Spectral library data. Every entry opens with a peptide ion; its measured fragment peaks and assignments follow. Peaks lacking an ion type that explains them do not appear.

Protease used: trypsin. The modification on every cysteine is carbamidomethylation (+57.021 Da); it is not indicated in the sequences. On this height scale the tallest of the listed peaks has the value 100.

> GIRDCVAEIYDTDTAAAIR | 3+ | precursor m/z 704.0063
359.233 16 y3
386.689 8 b7^2
392.176 15 int IYD
430.274 13 y4
451.211 5 b8^2
501.308 43 y5
507.752 24 b9^2
589.281 8 b10^2
596.795 8 y11-NH3^2
602.265 19 b5
602.355 47 y6
688.324 5 b12-H2O^2
698.006 21 prec-H2O^3
701.333 33 b6
717.383 71 y7
772.376 19 b7
800.420 8 y8-H2O
818.434 57 y8
831.878 7 b15-H2O^2
901.411 100 b8
915.452 19 y9-H2O
933.460 59 y9
1014.498 23 b9
1078.502 58 y10-H2O
1096.518 75 y10
1292.581 29 b11
Confidence in the match: confident, 99%

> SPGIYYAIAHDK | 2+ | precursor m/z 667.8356
235.105 5 int YA
242.109 28 b3
355.190 43 b4
381.183 14 y3-H2O
399.194 53 y3
470.230 56 y4
490.262 10 a5
500.251 8 b5-H2O
511.249 9 int IYYA
518.257 38 b5
547.284 5 y9^2
575.799 6 y10^2
576.296 7 y10^2 M+1
583.315 37 y5
594.288 12 int PGIYY
615.807 9 y11-NH3^2
624.322 100 y11^2
654.352 55 y6
681.323 14 b6
734.338 5 b7-H2O
752.362 16 b7
817.415 97 y7
936.476 7 b9
980.481 100 y8
1093.572 19 y9
1150.579 13 y10
Confidence in the match: confident, 99%

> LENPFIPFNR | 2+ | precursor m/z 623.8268
289.161 4 y2
357.171 24 b3
358.208 3 int PFI
359.168 4 int NPF
488.208 5 int ENPF
494.247 7 y8-NH3^2
502.758 3 y8^2
533.277 100 y4
601.289 4 b5
646.363 22 y5
714.375 12 b6
793.430 10 y6
890.481 62 y7
1004.539 12 y8
Confidence in the match: confident, 99%